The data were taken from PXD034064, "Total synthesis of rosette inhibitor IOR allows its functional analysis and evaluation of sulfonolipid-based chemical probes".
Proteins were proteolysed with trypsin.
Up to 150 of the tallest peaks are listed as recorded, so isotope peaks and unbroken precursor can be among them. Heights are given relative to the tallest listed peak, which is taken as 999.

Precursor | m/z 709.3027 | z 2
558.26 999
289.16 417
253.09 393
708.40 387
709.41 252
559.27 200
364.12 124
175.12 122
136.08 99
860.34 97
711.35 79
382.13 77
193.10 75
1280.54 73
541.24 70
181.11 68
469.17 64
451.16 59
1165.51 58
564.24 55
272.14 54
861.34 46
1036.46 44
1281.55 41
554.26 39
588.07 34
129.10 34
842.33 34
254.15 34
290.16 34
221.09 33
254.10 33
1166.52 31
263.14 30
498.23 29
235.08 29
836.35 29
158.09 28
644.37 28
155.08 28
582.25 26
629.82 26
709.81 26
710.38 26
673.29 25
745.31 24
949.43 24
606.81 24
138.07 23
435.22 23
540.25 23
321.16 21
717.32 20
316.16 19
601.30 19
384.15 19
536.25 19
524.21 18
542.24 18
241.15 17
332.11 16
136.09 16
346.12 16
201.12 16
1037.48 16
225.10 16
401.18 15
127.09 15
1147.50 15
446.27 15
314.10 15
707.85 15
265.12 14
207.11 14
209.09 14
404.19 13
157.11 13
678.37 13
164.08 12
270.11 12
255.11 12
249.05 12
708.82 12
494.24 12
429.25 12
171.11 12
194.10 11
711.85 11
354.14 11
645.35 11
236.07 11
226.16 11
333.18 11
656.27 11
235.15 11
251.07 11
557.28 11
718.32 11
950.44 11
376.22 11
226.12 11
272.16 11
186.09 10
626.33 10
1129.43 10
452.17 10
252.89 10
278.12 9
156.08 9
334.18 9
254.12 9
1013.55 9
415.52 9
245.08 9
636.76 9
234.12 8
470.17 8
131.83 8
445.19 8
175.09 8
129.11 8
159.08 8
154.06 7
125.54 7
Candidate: HDESLYDPGDNR
Confidence in the match: 99%
Close rivals: nothing close
Molecular formula: C58H84N18O24
Calculated monoisotopic mass: 1416.5906 Da
Intensity explained: 67%
Backbone bonds with an ion: 10 of 11
Order taken from the database: P8-G9
Fragment matches: 127.09 int. PG-CO, 136.08 immonium Y, 155.08 int. PG, 157.11 y1-H2O, 158.09 y1-NH3, 175.12 y1, 201.12 int. SL, 225.10 a2, 235.08 b2-H2O, 245.08 int. DE, 253.09 b2, 254.10 b2 isotope, 270.11 int. DPG, 272.14 y2-NH3, 289.16 y2, 290.16 y2 isotope, 314.10 int. DES-H2O, 332.11 int. DES, 354.14 a3, 364.12 b3-H2O, 382.13 b3, 384.15 int. PGDN, 404.19 y3, 445.19 int. DESL, 451.16 b4-H2O, 469.17 b4, 470.17 b4 isotope, 540.25 y5-H2O, 541.24 y5-NH3, 542.24 y5-NH3 isotope, 554.26 a5, 558.26 y5, 559.27 y5 isotope, 564.24 b5-H2O, 582.25 b5, 656.27 y6-NH3, 673.29 y6, 717.32 a6, 718.32 a6 isotope, 745.31 b6, 836.35 y7, 842.33 b7-H2O, 860.34 b7, 861.34 b7 isotope, 949.43 y8, 950.44 y8 isotope, 1036.46 y9, 1129.43 b10, 1147.50 y10-H2O, 1165.51 y10, 1166.52 y10 isotope, 1280.54 y11, 1281.55 y11 isotope